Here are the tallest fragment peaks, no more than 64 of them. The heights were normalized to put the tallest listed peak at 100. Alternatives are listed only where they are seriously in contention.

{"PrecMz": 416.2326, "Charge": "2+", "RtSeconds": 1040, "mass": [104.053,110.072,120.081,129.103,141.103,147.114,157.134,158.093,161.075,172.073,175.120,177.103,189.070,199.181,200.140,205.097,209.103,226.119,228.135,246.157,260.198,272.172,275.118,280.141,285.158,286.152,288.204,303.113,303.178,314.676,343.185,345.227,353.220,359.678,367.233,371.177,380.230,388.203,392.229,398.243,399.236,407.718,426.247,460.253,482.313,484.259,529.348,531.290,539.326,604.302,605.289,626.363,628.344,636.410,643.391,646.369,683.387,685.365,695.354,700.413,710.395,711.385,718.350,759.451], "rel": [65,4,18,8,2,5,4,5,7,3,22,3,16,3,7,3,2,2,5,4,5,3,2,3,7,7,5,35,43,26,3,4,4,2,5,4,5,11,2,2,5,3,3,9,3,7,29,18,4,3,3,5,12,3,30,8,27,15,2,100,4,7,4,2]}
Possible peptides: {"MGNLIGAR": "high"}
PTMs: none; Elemental formula: C34H62N12O10S; Mass error: +8.9 ppm; Intensity explained: 64%; Bonds covered: 6 of 7; From protein: TPR domain protein (DVU_2628, Q728H5); Residues: 126-133; Measured neutral mass: 830.451 Da; Stretches of unproven order: none
Fragment annotation:
y7: 700.413
Imm-M: 104.053
y3: 303.178
b3: 303.113
y6: 643.391
y5: 529.348
y7-NH3: 683.387
y1: 175.120
b2: 189.070
int. GNL: 285.158
a2: 161.075
int. NL-CO: 200.140
y3-NH3: 286.152
y4-NH3: 399.236
y1-NH3: 158.093
int. NL: 228.135
y6-NH3: 626.363
y2: 246.157
int. GN: 172.073
parent-NH3++: 407.718
int. GNLI: 398.243
a3: 275.118

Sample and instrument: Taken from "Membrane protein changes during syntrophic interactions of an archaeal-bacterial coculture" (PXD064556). The study's record names Nitratidesulfovibrio vulgaris str. Hildenborough and Methanococcus maripaludis S2. Experimental condition: material: whole cells; medium: CCMA medium, anaerobic, 37 °C; time: stationary phase. The proteins underwent trypsin digestion. The peptide ions were fragmented by HCD; the mass spectrometer was Orbitrap Exploris 480.